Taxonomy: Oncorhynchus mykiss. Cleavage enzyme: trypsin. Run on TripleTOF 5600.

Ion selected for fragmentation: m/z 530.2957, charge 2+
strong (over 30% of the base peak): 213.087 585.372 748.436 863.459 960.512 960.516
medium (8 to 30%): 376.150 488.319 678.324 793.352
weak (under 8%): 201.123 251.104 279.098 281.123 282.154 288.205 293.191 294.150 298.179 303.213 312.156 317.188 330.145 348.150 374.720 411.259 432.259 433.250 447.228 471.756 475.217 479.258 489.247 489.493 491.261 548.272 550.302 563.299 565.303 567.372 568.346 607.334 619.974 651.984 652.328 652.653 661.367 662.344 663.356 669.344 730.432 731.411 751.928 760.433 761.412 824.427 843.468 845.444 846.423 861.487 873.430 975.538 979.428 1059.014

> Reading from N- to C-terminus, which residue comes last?
Arginine (R).

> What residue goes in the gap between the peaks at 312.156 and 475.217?
Subtraction gives 163.061, which matches the residue mass of tyrosine (Y) (163.063).

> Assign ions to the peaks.
int. SL 201.123, int. PD 213.087, int. DY-CO 251.104, int. DY 279.098, y2 288.205, y5²⁺ 293.191, b3-H2O 294.150, int. PSL 298.179, b3 312.156, y6²⁺ 374.720, int. PDY 376.150, int. PSLL 411.259, y8-H2O²⁺ 471.756, b4 475.217, y4 488.319, y5-H2O 567.372, y5-NH3 568.346, y5 585.372, y6-H2O 730.432, y6-NH3 731.411, y6 748.436, y7-H2O 845.444, y7-NH3 846.423, y7 863.459, y8 960.516

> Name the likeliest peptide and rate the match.
VPDYPSLLR
How sure: 0.99

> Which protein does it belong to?
Collagen, type VI, alpha 1 (A0A8K9XUV1), residues 906 to 914 (other genes whose proteins hold it: 4).

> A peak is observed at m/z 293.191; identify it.
m/z 293.191, ion y5²⁺, the last 5 residues (PSLLR), charge 2+.